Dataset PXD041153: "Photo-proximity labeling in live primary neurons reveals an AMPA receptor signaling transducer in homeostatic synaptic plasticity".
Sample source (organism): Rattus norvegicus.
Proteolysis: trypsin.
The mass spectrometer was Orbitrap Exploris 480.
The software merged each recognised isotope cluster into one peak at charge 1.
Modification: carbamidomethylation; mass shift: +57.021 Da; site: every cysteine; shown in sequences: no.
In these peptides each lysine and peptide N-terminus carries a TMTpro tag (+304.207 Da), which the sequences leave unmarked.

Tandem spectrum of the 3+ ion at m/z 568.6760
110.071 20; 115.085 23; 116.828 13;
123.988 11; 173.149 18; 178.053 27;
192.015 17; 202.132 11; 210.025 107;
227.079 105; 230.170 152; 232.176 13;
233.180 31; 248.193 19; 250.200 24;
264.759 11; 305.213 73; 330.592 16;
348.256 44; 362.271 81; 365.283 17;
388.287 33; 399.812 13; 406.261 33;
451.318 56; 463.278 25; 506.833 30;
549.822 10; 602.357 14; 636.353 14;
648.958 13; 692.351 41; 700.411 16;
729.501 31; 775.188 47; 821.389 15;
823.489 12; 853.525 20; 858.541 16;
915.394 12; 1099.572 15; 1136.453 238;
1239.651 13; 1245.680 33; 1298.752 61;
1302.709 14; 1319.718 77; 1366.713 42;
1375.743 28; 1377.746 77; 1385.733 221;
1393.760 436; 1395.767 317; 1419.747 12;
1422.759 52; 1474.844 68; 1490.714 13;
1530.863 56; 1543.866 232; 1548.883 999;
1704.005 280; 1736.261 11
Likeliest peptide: TGNDEKK
ID confidence: strong
Modifications: only the fixed ones; Formula: C55[13C]21H129N13[15N]6O23; Monoisotopic mass: 1703.0035 Da; Precursor mass error: +1.5 ppm; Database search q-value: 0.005; Precursor neutral mass: 1703.006 Da; Residues whose order the peaks leave open: N3-D4
Assigned peaks:
tag ion: 305.213
b1: 406.261
y1: 451.318
b2: 463.278
y3^2+: 506.833
b4: 692.351
b5: 821.389
y6: 1298.752
parent: 1704.005